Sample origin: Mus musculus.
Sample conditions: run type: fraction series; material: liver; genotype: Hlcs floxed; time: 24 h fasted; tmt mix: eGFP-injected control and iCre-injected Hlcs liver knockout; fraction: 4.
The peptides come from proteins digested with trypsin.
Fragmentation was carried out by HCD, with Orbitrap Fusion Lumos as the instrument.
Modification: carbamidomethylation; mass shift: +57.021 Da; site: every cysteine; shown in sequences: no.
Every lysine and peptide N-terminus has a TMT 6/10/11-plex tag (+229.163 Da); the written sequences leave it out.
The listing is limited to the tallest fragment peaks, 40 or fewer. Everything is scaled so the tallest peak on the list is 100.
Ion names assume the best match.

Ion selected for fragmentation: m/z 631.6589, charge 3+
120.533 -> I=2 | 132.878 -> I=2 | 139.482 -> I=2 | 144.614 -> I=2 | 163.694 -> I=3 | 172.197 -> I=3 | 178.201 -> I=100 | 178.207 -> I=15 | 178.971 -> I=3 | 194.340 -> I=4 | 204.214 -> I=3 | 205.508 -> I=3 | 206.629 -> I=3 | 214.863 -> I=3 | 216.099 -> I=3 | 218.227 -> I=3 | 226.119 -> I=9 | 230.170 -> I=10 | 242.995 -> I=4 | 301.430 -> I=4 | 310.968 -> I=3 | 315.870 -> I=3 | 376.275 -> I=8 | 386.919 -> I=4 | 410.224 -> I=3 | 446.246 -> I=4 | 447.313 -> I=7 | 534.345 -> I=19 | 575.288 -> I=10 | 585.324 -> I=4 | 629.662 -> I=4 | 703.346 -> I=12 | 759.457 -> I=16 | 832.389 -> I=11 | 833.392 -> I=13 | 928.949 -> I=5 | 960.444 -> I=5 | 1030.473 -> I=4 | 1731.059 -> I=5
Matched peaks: y1 +K = 376.275, y2 +A = 447.313, y3 +S = 534.345, y5 +PQ = 759.457, b2 +ES = 446.246, b3 +E = 575.288, b4 +Q = 703.346, b5 +E = 832.389, b6 +Q = 960.444, cleaved tag = 230.170
Proposed peptide: ESEQEQSSPQSAK
Chance of being right: 99%
PTMs: only the fixed ones; Elemental formula: C72[13C]8H131N19[15N]2O31; Monoisotopic mass: 1891.9529 Da; Intensity explained: 32%; Backbone bonds with an ion: 9 of 12; Organism: Mus musculus